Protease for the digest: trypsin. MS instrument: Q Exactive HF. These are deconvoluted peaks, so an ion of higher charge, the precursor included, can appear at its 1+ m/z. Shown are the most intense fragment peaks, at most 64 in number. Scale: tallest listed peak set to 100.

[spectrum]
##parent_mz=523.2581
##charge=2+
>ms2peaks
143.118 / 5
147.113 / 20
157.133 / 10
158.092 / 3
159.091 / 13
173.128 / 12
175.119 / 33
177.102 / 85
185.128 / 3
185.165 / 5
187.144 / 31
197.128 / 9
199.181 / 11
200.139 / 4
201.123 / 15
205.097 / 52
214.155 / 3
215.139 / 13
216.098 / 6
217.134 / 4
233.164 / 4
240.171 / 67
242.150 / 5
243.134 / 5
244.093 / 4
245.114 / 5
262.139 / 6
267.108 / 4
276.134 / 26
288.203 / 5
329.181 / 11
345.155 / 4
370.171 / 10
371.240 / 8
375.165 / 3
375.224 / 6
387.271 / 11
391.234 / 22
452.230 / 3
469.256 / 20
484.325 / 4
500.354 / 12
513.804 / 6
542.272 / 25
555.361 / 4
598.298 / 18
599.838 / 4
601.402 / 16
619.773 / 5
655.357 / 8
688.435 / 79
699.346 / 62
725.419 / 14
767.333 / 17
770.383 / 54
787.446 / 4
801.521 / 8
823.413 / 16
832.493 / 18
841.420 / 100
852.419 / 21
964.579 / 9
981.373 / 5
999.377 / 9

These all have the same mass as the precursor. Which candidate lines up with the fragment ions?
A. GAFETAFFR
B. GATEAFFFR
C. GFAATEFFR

C, namely GFAATEFFR. Matched b and y fragment ions: 4 for A, 2 for B and 8 for C.

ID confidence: very high, 99%
Explained peaks: 841.42 -> y7 | 177.10 -> a2 | 699.35 -> y5 | 770.38 -> y6 | 205.10 -> b2 | 175.12 -> y1 | 276.13 -> b3 | 469.26 -> y3 | 598.30 -> y4 | 823.41 -> y7-H2O | 452.23 -> y3-NH3 | 158.09 -> y1-NH3